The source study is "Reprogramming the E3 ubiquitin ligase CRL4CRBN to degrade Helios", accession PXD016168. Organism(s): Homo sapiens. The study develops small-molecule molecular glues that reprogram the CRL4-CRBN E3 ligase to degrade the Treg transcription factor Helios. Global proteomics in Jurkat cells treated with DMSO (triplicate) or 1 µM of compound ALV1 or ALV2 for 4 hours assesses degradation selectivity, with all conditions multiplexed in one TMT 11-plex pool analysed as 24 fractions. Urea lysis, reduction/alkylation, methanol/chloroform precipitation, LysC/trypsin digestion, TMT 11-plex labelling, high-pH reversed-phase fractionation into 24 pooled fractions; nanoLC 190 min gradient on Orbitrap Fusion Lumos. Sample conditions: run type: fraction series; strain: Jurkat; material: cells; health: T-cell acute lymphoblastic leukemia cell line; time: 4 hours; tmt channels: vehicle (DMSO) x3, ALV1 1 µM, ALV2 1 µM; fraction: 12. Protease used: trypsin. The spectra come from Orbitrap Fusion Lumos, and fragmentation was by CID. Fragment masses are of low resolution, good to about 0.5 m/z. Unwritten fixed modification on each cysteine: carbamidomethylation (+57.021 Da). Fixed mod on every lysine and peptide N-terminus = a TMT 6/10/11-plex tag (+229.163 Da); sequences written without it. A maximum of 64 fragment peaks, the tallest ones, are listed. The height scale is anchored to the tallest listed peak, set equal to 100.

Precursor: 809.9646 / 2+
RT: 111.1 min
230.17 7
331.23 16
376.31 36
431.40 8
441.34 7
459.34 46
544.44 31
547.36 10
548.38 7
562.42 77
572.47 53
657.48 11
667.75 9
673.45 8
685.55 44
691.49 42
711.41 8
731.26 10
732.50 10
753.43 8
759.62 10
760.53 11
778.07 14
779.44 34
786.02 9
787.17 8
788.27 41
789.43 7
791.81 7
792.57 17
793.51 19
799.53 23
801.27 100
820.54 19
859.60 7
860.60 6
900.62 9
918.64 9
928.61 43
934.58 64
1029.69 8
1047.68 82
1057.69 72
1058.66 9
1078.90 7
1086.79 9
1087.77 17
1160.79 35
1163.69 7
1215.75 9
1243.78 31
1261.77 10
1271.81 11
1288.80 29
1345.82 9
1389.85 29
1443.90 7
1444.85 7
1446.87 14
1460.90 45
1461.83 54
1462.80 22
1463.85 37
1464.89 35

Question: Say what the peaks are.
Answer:
376.31,y_1
562.42,y_2
691.49,y_3
820.54,y_4
934.58,y_5
1047.68,y_6
1160.79,y_7
1288.80,y_8
331.23,b_1
459.34,b_2
572.47,b_3
685.55,b_4
799.53,b_5
928.61,b_6
1057.69,b_7
1243.78,b_8
673.45,y_3-H2O
1271.81,y_8-NH3
441.34,b_2-H2O
431.40,a_2
900.62,a_6
1215.75,a_8
544.44,a_3 or y_2-H2O
1029.69,y_6-H2O or a_7
801.27,precursor-H2O++
1058.66,b_7 iso1

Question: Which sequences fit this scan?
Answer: TQILNEEWK (secure)

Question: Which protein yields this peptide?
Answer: Histone-lysine N-methyltransferase EZH1 (EZH1, Q92800), residues 53 to 61.